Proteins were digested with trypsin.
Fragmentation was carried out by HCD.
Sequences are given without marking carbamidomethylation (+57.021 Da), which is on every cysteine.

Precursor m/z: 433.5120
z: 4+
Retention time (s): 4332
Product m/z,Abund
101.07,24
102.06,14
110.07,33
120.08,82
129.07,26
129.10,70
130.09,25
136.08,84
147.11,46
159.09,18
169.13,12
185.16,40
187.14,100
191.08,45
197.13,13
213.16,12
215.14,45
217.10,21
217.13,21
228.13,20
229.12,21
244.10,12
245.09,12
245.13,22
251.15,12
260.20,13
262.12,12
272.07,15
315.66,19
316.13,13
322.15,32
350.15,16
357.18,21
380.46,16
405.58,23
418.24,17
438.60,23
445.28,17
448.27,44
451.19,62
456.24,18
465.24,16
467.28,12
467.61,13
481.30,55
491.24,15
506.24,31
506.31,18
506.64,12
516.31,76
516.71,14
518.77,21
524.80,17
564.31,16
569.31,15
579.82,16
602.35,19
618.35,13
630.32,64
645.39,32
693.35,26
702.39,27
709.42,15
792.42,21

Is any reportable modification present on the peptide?
The answer is no.

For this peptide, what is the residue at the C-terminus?
K, that is, lysine.

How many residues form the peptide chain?
The peptide has 15 residues.

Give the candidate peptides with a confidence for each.
TIVQLKPRSPDHVLK (secure)

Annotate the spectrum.
a2+ 187.14
y1-H2O+ 129.10
y1+ 147.11
b2+ 215.14
immonium H 110.07
y11++ 645.39
y1-NH3+ 130.09
immonium Q 101.07
y9++ 524.80
DHVL internal 465.24
y12++ 709.42
b2-H2O+ 197.13
y2+ 260.20

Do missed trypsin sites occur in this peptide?
1, located after R8.